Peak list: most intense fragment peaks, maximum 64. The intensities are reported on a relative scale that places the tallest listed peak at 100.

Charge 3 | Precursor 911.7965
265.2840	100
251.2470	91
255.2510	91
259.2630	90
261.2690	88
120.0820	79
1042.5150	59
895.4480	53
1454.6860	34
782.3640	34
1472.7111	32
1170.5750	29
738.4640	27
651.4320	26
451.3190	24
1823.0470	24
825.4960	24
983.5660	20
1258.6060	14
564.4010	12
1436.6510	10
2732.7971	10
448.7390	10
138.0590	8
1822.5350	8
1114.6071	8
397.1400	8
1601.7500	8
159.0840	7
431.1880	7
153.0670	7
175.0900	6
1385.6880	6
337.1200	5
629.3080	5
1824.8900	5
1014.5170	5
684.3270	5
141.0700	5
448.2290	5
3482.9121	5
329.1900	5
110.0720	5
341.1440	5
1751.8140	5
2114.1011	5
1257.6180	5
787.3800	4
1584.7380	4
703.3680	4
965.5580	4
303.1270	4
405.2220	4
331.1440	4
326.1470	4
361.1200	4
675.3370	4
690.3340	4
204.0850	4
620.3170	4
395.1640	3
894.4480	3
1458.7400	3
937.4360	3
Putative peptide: (tmtpro)-TTC(cam)DLFQSQSFMASSSSIK(tmtpro) - 99%
Chemical formula: C105[13C]14H191N25[15N]4O39S2 | Monoisotopic mass: 2732.3646 Da | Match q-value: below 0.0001 | Order taken from the database: T1-D4, Q9-F11, A13-S14
Explained peaks: {"120.0820": "immonium F", "303.1270": "internal SQS", "431.1880": "internal QSQS", "451.3190": "y1", "564.4010": "y2", "651.4320": "y3", "738.4640": "y4", "782.3640": "b4", "825.4960": "y5", "895.4480": "b5", "965.5580": "y7-18", "983.5660": "y7", "1014.5170": "a6", "1042.5150": "b6", "1114.6071": "y8", "1170.5750": "b7", "1257.6180": "b8", "1454.6860": "b10-18", "1458.7400": "y11-18", "1601.7500": "b11-18"}

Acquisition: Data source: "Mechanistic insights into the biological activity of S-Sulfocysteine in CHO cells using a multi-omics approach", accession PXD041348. Derived from Cricetulus griseus. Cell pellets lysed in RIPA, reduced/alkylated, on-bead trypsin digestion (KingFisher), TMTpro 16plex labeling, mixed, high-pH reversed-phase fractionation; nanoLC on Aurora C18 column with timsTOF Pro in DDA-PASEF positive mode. Sample conditions: run type: fraction series; strain: CHO-K1 GS; material: cells; extract: tryptic peptides, high pH reversed-phase fraction; fraction: fraction 4. Peptides were produced with trypsin as the protease. Tandem mass spectra were obtained on timsTOF Pro.